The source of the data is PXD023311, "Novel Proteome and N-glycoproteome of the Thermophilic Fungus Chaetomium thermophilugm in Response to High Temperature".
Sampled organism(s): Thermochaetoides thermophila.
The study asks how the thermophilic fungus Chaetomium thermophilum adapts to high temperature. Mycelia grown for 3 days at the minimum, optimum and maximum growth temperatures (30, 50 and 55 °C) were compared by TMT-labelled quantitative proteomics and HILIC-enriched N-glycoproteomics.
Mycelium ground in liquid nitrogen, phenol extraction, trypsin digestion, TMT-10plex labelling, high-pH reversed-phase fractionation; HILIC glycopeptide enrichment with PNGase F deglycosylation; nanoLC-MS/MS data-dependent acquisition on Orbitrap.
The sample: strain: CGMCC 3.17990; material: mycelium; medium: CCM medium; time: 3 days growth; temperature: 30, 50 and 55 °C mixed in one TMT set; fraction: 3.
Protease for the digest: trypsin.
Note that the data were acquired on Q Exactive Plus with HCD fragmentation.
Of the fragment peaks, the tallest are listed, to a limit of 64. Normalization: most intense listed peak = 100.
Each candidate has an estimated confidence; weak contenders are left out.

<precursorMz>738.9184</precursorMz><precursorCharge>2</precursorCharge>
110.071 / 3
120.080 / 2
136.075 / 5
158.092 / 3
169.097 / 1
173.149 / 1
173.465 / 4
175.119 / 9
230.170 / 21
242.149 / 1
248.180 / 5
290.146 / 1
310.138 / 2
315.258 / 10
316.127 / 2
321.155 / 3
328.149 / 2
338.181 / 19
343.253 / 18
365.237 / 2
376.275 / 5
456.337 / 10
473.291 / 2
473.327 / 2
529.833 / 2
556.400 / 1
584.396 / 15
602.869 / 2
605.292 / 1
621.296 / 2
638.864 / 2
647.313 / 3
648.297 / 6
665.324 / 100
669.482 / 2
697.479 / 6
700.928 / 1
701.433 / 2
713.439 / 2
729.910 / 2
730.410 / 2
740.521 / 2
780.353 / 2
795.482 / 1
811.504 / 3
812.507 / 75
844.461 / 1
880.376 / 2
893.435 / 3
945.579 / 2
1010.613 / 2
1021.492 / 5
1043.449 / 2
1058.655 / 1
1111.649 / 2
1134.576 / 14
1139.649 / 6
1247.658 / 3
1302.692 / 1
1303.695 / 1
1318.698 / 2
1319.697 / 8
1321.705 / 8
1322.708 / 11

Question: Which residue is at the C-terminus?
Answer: It is arginine (R).

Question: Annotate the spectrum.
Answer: 175.119 y1 | 338.181 y2 | 665.324 y5 | 780.353 y6 | 893.435 y7 | 1021.492 y8 | 1134.576 y9 | 343.253 b1 | 456.337 b2 | 584.396 b3 | 697.479 b4 | 812.507 b5 | 1010.613 b7 | 1139.649 b8 | 158.092 y1-NH3 | 321.155 y2-NH3 | 647.313 y5-H2O | 648.297 y5-NH3 | 795.482 b5-NH3 | 315.258 a1 | 556.400 a3 | 669.482 a4 | 1111.649 a8 | 729.910 precursor-H2O(2+) | 242.149 int LQ | 310.138 int PTE-H2O | 328.149 int PTE | 136.075 immonium Y | 230.170 tag ion | 730.410 precursor-H2O(2+) isotope

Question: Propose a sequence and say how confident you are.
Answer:
1. [TMT6plex]-ILQIDPTEYR | 0.99

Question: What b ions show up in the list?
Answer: b1, b2, b3, b4, b5, b7 and b8.

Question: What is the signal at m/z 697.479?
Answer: Ion: b4. m/z: 697.479. Corresponds to the first 4 residues (ILQI), charge 1+.